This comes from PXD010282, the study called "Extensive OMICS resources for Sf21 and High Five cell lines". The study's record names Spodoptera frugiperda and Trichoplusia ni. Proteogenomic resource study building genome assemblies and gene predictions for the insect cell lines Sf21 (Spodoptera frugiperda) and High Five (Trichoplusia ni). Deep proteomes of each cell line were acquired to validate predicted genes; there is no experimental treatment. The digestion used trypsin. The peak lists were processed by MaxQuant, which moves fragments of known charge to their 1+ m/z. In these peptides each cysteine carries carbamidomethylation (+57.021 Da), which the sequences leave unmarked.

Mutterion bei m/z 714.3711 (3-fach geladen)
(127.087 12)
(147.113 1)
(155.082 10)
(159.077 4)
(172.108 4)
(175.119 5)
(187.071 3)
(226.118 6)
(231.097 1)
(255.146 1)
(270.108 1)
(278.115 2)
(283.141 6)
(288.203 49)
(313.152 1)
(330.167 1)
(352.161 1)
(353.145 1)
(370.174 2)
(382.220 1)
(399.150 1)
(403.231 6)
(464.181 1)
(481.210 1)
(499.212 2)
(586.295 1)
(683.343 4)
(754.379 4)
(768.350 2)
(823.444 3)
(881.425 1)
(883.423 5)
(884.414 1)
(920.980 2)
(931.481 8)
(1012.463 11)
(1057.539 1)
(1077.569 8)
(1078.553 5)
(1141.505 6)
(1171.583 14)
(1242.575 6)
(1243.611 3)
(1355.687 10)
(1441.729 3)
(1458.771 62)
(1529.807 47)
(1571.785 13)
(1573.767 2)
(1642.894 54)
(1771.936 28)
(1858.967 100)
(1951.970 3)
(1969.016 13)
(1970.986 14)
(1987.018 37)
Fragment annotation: 175.119 y(1), 288.203 y(2), 403.231 y(3), 768.350 y(6), 1077.569 y(9), 1458.771 y(12), 1529.807 y(13), 1642.894 y(14), 1771.936 y(15), 1858.967 y(16), 1987.018 y(17), 155.082 b(2), 283.141 b(3), 370.174 b(4), 499.212 b(5), 683.343 b(7), 1441.729 y(12)-NH3, 920.980 y(16)-H2O^2, 1969.016 y(17)-H2O, 352.161 b(4)-H2O, 353.145 b(4)-NH3, 481.210 b(5)-H2O, 127.087 a(2), 255.146 a(3), 226.118 internal PQ, 313.152 internal PQS, 330.167 internal SEL, 382.220 internal PQR
Candidate: GPQSELAPQRPVISYDDLR
Confidence in the match: confident, 99%
Mods: none | Calculated monoisotopic mass: 2140.0913 Da | Backbone bonds with an ion: 11 of 18 | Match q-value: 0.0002 | Source protein: OCIA domain-containing protein 1-like (LOC113504244, A0A7E5WNH0) | Position in protein: 178-196 | Residues whose order the peaks leave open: G1-P2, P8-R10, P11-I13, S14-D16